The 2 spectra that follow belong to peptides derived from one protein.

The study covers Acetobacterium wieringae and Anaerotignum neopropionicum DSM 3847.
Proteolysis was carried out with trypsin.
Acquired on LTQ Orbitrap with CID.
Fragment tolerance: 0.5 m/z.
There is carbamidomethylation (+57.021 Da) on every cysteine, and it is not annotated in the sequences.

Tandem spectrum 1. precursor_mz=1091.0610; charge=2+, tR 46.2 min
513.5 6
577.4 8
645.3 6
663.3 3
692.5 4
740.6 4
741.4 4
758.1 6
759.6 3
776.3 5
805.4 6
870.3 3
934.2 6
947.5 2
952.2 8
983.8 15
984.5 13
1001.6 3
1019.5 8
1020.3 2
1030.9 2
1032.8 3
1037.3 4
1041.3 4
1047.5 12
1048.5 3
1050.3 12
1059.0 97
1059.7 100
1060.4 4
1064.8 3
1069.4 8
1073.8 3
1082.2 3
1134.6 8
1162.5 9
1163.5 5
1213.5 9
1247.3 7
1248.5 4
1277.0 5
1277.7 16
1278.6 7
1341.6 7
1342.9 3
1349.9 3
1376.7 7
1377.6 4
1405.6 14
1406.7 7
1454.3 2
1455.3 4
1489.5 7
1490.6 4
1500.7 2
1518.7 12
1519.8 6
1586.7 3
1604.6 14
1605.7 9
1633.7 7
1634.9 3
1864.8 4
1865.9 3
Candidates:
1. TLGFEDLKDDLELDM(+15.99)IGLK, 99%
Assigned peaks: [(577.4, "y5"), (645.3, "b6-H2O"), (663.3, "b6"), (776.3, "b7"), (805.4, "y7"), (983.8, "y17++"), (1019.5, "b9"), (1020.3, "b9 M+1"), (1047.5, "y9"), (1048.5, "y9 M+1"), (1134.6, "b10"), (1162.5, "y10"), (1163.5, "y10 M+1"), (1277.7, "y11"), (1278.6, "y11 M+1"), (1376.7, "b12"), (1377.6, "b12 M+1"), (1405.6, "y12"), (1406.7, "y12 M+1"), (1489.5, "b13"), (1490.6, "b13 M+1"), (1500.7, "y13-H2O"), (1518.7, "y13"), (1519.8, "y13 M+1"), (1586.7, "b14-H2O"), (1604.6, "b14"), (1605.7, "b14 M+1"), (1633.7, "y14"), (1634.9, "y14 M+1"), (1864.8, "b16"), (1865.9, "b16 M+1")]

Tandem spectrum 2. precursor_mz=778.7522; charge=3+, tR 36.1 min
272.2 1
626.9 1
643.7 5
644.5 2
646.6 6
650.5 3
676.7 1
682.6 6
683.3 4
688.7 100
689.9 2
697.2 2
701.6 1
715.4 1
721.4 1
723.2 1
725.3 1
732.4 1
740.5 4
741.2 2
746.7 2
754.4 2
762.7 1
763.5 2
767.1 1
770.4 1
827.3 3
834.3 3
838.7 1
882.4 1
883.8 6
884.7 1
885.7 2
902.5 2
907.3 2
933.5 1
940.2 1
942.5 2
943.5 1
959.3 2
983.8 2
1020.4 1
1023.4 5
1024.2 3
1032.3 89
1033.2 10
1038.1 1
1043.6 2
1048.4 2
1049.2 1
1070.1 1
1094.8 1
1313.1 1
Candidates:
1. DGVPSIINHDDKTGIEAALQLK, 99%
Assigned peaks: [(646.6, "b12++"), (688.7, "y19+++"), (740.5, "y21+++"), (827.3, "y15++"), (883.8, "y16++"), (885.7, "y8"), (942.5, "y9"), (943.5, "y9 M+1"), (1032.3, "y19++"), (1043.6, "y10"), (1048.4, "b10"), (1049.2, "b10 M+1")]

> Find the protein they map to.
Electron transfer flavoprotein small subunit (acrB_2, A0A136WBL4, Anaerotignum neopropionicum).

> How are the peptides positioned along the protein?
DGVPSIINHDDKTGIEAALQLK (28-49), TLGFEDLKDDLELDMIGLK (202-220).

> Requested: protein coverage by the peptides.
41 of 263 amino acid residues (16%).